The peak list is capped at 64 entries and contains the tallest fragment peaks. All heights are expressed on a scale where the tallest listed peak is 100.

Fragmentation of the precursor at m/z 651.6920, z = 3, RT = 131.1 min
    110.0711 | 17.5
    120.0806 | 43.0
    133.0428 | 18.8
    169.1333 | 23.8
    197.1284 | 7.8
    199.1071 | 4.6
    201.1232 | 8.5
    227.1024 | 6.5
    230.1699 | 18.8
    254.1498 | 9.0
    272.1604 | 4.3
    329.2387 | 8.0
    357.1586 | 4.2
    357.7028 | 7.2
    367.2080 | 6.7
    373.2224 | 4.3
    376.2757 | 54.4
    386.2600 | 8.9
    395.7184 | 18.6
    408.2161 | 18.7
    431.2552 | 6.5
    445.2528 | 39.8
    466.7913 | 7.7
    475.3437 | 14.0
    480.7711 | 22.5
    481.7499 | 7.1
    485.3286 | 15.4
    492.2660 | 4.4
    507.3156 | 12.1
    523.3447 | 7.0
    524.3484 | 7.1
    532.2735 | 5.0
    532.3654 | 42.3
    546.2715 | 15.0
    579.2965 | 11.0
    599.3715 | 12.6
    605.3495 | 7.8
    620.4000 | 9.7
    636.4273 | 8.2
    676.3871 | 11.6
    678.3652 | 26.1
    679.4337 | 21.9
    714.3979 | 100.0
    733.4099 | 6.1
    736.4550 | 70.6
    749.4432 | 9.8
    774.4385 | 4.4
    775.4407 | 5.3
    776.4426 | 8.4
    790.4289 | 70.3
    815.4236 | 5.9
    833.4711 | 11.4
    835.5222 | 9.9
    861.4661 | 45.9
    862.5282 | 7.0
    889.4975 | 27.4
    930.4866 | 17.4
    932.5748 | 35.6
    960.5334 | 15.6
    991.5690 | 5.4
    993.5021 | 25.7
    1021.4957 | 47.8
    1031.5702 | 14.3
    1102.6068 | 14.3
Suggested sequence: [TMT6plex]-VGVNDFC[Carbamidomethyl]PVGFGVK[TMT6plex]
Match confidence: 0.99
Mods: a TMT 6/10/11-plex tag on the N-terminus, carbamidomethylation on C7 and a TMT 6/10/11-plex tag on K14 | Chemical formula: C84[13C]8H143N19[15N]2O23S | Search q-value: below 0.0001 | Observed mass: 1952.054 Da
Matched peaks:
ion	m/z
imm(F)	120.0806
imm(C(cam))	133.0428
int PV-CO	169.1333
int PV	197.1284
intact tag	230.1699
int PVG	254.1498
b1	329.2387
int C[Carbamidomethyl]PV	357.1586
y1	376.2757
b2	386.2600
y7 2+	466.7913
y2	475.3437
b3	485.3286
y3	532.3654
b4	599.3715
y4	679.4337
b5	714.3979
y5	736.4550
a6	833.4711
y6	835.5222
b6	861.4661
y7	932.5748
a7	993.5021
b7	1021.4957

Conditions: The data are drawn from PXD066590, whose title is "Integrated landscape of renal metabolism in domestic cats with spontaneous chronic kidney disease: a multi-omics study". Organism(s): Felis catus. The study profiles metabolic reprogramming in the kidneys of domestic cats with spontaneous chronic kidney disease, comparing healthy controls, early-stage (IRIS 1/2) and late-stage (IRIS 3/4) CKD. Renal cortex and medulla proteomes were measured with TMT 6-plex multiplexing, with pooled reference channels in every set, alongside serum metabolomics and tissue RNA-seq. Sample conditions: material: kidney medulla. Proteins were cut into peptides with trypsin. The peptides were measured on Orbitrap Fusion Lumos.